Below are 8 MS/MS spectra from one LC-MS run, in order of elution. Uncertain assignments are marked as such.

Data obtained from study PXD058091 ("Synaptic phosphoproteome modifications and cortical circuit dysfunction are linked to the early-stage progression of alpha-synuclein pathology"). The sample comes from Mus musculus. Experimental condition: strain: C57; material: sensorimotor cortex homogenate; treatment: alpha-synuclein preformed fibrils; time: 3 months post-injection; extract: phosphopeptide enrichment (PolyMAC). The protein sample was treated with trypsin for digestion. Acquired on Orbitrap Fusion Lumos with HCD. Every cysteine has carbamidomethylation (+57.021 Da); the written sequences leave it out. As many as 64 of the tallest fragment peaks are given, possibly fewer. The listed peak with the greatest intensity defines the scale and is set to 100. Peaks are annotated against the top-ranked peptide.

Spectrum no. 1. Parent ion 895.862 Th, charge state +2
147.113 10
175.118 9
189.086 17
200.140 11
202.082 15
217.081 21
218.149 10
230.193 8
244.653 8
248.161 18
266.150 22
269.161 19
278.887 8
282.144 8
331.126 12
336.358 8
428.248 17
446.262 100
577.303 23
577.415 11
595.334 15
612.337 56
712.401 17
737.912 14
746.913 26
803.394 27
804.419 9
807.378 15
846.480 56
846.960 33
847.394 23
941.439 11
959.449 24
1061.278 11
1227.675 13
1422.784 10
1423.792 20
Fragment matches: {"147.113": "y1 +K", "248.161": "y2 +T", "446.262": "y4 +PT", "577.303": "y5 +M", "803.394": "y7 +PE", "217.081": "b2 +SE", "331.126": "b3 +N", "428.248": "y4-H2O", "959.449": "y9-H3PO4", "189.086": "a2"}
Hits:
- SENSSTQSS(+79.97)PEMPTTK | 0.75
- SENSSTQS(+79.97)SPEMPTTK | 0.20
Too few site-determining ions to place the modification firmly.
Taxon: Mus musculus
Measured neutral mass: 1789.709 Da

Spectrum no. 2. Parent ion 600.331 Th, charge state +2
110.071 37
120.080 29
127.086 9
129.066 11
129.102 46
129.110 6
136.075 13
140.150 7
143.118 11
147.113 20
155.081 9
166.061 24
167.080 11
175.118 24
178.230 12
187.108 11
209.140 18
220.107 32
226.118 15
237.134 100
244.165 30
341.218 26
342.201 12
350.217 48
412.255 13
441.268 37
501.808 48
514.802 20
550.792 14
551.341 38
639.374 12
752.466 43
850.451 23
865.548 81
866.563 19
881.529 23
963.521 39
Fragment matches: {"147.113": "y1 +K", "244.165": "y2 +P", "850.451": "y7", "963.521": "y8 +L", "550.792": "y9++ +H", "237.134": "b2 +VH", "350.217": "b3 +L", "129.102": "y1-H2O", "412.255": "y4-H3PO4", "639.374": "y6-H3PO4", "752.466": "y7-H3PO4", "865.548": "y8-H3PO4", "501.808": "y9-H3PO4++", "209.140": "a2", "551.341": "precursor-H3PO4++", "341.218": "internal IVQ", "110.071": "Imm-H"}
Hits:
- VHLIVQVS(+79.97)PK | 0.99
Taxon: Mus musculus
Measured neutral mass: 1198.647 Da
Residues the ladder does not order: I4-S8

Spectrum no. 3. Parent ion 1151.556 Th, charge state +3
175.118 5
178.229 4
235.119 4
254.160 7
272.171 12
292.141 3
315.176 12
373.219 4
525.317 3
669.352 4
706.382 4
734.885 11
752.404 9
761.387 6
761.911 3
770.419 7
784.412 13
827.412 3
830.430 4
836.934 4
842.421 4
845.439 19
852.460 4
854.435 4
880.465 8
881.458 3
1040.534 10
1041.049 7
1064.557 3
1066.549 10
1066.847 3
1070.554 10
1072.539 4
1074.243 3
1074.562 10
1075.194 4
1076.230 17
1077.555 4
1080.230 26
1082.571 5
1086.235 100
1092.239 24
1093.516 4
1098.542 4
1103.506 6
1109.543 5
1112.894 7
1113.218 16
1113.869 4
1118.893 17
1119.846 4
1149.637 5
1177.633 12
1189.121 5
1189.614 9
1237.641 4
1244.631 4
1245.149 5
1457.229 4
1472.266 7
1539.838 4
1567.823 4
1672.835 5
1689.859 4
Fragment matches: {"175.118": "y1 +R", "272.171": "y2 +P", "373.219": "y3 +T", "315.176": "b3 +ASR", "525.317": "b5 +PL", "1457.229": "b30++", "254.160": "y2-H2O", "669.352": "y14-H3PO4++", "761.387": "y16-H3PO4++", "1689.859": "y18-H3PO4", "845.439": "y18-H3PO4++", "1040.534": "y22-H3PO4++", "1189.121": "y25-H3PO4++", "752.404": "b8-H3PO4", "880.465": "b9-H3PO4", "1064.557": "b11-H3PO4", "1177.633": "b12-H3PO4", "706.382": "b14-H3PO4++", "734.885": "b15-H3PO4++", "1567.823": "b16-H3PO4", "784.412": "b16-H3PO4++", "1118.893": "precursor-H3PO4+++", "292.141": "internal PHG", "1189.614": "y25-H3PO4++ M+1"}
Hits:
- ASRPLSAS(+79.97)QPSLPHGVPAPSPAASARPASSS(+79.97)TPR | 0.10
- ASRPLS(+79.97)ASQPSLPHGVPAPSPAASARPASSS(+79.97)TPR | 0.10
- ASRPLSAS(+79.97)QPSLPHGVPAPSPAASARPASS(+79.97)STPR | 0.05
- ASRPLSAS(+79.97)QPSLPHGVPAPSPAASARPAS(+79.97)SSTPR | 0.05
Too few site-determining ions to place the modification firmly.
Measured neutral mass: 3451.646 Da

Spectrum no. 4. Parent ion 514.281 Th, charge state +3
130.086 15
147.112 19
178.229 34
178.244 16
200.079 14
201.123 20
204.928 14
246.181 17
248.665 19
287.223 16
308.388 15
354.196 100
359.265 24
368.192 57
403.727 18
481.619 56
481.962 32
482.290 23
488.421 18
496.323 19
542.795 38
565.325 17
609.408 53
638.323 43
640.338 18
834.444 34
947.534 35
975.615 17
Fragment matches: {"147.112": "y1 +K", "246.181": "y2 +V", "359.265": "y3 +L", "496.323": "y4 +H", "248.665": "y4++", "609.408": "y5 +L", "130.086": "y1-NH3", "638.323": "b6-H3PO4", "368.192": "b7-H3PO4++", "834.444": "b8-H3PO4", "947.534": "b9-H3PO4", "542.795": "b10-H3PO4++", "481.619": "precursor-H3PO4+++"}
Hits:
- DSRPLS(+79.97)PVLHLVK | 0.90
- DS(+79.97)RPLSPVLHLVK | 0.05
Too few site-determining ions to place the modification firmly.
Taxon: Mus musculus
Measured neutral mass: 1539.821 Da
Residues the ladder does not order: D1-V8

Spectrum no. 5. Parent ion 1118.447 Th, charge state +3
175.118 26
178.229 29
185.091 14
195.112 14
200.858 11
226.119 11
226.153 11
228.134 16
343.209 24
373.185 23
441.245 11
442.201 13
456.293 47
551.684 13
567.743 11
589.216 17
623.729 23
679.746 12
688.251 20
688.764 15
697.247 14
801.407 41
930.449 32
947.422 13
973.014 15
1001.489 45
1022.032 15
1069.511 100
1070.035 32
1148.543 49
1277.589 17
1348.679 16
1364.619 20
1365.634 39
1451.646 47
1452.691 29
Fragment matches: {"175.118": "y1 +R", "343.209": "y3 +AP", "456.293": "y4 +I", "801.407": "y7 +TED", "930.449": "y8 +E", "1001.489": "y9 +A", "1148.543": "y10 +F", "1277.589": "y11 +E", "1364.619": "y12 +S", "1451.646": "y13 +S", "373.185": "b3 +RTD", "442.201": "b4-H3PO4", "589.216": "b10-H3PO4++", "697.247": "b12-H3PO4++"}
Hits:
- RTDS(+79.97)THS(+79.97)SNESEYTFSSEFAETEDIAPR | 0.20
- RTDS(+79.97)THSS(+79.97)NESEYTFSSEFAETEDIAPR | 0.20
- RTDSTHS(+79.97)S(+79.97)NESEYTFSSEFAETEDIAPR | 0.15
- RTDS(+79.97)T(+79.97)HSSNESEYTFSSEFAETEDIAPR | 0.10
Too few site-determining ions to place the modification firmly.
Measured neutral mass: 3352.319 Da

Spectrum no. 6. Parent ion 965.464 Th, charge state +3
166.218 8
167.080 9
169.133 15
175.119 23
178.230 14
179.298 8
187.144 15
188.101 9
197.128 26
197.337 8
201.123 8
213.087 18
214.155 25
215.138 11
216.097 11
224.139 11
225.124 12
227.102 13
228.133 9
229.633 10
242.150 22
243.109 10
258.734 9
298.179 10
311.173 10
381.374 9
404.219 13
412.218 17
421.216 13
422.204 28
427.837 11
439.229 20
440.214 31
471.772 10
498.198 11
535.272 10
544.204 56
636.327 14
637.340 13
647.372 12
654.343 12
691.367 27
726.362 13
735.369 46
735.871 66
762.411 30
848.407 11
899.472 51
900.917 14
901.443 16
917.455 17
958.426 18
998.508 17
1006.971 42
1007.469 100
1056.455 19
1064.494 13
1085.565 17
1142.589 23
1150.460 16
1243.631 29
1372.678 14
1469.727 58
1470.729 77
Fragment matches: {"175.119": "y1 +R", "404.219": "y4 +AAS", "691.367": "y7 +TSV", "762.411": "y8 +A", "899.472": "y9 +H", "1085.565": "y11 +SV", "1142.589": "y12 +G", "1243.631": "y13 +T", "1372.678": "y14 +E", "1469.727": "y15 +P", "735.369": "y15++", "242.150": "b2 +QL", "726.362": "y15-H2O++", "900.917": "y18-H3PO4++", "958.426": "y19-H3PO4++", "1006.971": "y20-H3PO4++", "224.139": "b2-H2O", "225.124": "b2-NH3", "439.229": "b4-H2O", "440.214": "b4-NH3", "654.343": "b6-NH3", "214.155": "a2", "187.144": "internal TI-CO", "188.101": "internal NT-CO", "197.128": "internal TI-H2O", "213.087": "internal PD", "215.138": "internal TI", "216.097": "internal NT", "227.102": "internal PE", "228.133": "internal LN", "735.871": "y15++ M+1", "1470.729": "y15 M+1"}
Hits:
- QLNTITLPDFS(+79.97)DPETGSVHATSVAASR | 0.90
Taxon: Mus musculus
Measured neutral mass: 2893.370 Da
Residues the ladder does not order: Q1-L2, N3-D12, S17-V18, T21-V23, A24-S26

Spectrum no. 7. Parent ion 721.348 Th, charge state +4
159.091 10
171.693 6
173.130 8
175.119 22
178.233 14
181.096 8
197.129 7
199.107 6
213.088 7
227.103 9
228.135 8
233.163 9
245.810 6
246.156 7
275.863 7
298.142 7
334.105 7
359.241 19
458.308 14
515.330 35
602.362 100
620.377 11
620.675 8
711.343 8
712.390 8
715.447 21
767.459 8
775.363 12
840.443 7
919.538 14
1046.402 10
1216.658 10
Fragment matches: {"175.119": "y1 +R", "246.156": "y2 +A", "359.241": "y3 +I", "458.308": "y4 +V", "515.330": "y5 +G", "602.362": "y6 +S", "715.447": "y7 +I", "1046.402": "b8", "227.103": "b2-NH3", "181.096": "internal PT-H2O", "199.107": "internal PT", "620.377": "internal PPKPTV", "159.091": "Imm-W"}
Hits:
- DKDDQEWESTS(+79.97)PPKPTVFISGVIAR | 0.55
- DKDDQEWESTSPPKPT(+79.97)VFISGVIAR | 0.10
- DKDDQEWES(+79.97)TSPPKPTVFISGVIAR | 0.10
- DKDDQEWEST(+79.97)SPPKPTVFISGVIAR | 0.10
Too few site-determining ions to place the modification firmly.
Taxon: Mus musculus
Measured neutral mass: 2881.363 Da

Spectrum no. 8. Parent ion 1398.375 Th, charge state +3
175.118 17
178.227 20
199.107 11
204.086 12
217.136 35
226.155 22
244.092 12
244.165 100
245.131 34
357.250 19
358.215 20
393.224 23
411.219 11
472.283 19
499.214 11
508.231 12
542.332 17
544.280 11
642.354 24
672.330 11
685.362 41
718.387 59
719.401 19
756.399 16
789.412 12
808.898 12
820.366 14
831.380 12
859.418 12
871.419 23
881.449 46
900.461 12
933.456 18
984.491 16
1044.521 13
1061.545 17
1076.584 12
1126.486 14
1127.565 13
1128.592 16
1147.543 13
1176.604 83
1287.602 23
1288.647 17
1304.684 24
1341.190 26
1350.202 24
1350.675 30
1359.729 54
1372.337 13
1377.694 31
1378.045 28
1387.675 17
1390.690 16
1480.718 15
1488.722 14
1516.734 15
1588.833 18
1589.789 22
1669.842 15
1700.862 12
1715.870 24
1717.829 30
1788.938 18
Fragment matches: {"244.165": "y2 +PK", "357.250": "y3 +L", "542.332": "y5 +GQ", "1176.604": "y10", "1304.684": "y11 +K", "245.131": "b2 +ML", "358.215": "b3 +L", "544.280": "b5 +AD", "672.330": "b6 +Q", "1387.675": "b12", "226.155": "y2-H2O", "1061.545": "y9-H2O", "217.136": "a2"}
Hits:
- MLLADQGQSWKEEVVTIDTWM(+15.99)QGLLKPTCLYGQLPK | 0.90
Measured neutral mass: 4192.103 Da
Residues the ladder does not order: M1-L2, A4-D5, G7-E12, E13-L25, P27-Y31, G32-Q33, P35-K36